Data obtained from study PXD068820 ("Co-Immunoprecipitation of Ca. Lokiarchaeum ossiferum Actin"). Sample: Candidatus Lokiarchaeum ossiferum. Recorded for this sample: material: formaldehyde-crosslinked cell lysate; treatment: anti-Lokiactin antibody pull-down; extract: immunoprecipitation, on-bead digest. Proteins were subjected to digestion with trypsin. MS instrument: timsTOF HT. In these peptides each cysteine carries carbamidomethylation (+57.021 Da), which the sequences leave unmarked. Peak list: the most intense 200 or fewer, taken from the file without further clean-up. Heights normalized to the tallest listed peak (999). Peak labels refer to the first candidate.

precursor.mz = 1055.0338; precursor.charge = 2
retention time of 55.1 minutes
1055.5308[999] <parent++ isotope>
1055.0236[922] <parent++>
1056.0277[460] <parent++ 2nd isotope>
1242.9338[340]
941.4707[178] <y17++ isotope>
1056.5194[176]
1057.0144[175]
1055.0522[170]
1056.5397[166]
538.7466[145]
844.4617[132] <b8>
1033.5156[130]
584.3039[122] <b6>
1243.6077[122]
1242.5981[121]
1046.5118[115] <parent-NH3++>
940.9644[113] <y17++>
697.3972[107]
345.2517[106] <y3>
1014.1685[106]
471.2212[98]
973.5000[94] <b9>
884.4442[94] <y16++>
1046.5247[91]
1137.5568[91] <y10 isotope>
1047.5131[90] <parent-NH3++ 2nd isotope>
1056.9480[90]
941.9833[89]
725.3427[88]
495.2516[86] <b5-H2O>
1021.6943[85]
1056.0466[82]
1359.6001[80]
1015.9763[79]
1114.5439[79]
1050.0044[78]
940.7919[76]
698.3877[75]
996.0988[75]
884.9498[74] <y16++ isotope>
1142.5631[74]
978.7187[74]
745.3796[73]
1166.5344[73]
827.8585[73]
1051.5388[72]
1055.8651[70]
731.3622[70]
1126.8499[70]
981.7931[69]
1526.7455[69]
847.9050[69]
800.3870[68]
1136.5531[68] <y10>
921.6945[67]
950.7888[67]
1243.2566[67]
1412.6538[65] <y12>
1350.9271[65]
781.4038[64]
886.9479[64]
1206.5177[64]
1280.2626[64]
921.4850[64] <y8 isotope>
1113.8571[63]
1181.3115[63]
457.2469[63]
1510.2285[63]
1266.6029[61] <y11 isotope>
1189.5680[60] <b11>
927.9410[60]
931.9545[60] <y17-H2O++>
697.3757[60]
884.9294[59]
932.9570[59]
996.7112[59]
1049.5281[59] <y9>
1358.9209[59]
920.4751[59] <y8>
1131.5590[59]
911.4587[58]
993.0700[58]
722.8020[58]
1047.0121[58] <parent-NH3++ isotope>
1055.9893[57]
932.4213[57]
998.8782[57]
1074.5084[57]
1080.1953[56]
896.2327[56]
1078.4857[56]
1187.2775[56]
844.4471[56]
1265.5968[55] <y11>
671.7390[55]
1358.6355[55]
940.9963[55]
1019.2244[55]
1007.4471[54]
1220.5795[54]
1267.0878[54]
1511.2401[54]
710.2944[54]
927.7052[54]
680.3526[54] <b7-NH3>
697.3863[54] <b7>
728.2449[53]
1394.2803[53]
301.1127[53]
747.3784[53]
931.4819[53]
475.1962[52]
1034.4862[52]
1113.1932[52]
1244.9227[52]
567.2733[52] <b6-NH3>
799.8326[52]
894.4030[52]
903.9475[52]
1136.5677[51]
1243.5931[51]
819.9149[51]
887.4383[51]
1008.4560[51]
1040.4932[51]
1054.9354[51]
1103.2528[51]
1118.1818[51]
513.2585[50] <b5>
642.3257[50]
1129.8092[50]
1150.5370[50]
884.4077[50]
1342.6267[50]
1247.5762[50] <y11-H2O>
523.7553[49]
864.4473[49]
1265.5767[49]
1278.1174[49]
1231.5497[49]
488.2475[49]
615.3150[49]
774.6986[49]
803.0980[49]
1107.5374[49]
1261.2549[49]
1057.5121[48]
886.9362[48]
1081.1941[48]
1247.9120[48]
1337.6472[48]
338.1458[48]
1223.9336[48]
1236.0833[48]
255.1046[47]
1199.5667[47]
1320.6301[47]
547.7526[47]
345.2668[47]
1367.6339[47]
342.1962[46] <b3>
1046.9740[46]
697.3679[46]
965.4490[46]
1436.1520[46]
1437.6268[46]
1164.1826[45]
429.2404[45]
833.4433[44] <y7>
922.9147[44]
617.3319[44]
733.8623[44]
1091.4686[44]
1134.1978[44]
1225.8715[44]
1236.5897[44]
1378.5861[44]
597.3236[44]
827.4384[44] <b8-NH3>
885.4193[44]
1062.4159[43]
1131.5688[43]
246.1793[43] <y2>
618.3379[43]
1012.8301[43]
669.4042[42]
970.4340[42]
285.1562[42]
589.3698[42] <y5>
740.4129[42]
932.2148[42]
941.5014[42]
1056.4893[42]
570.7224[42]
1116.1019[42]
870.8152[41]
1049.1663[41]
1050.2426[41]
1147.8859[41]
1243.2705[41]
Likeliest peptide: EVINGALFESESDEMIVVK
Estimated probability: 99%
Lower-ranked matches: nothing close
Modified residues: none
Monoisotopic mass: 2108.0347 Da
Precursor mass error: +8.7 ppm
Protein match: GTP cyclohydrolase 1 (folE, A0ABY6HWY0)
Order taken from the database: E1-V2, N4-G5, D13-E14, M15-I16, V18-K19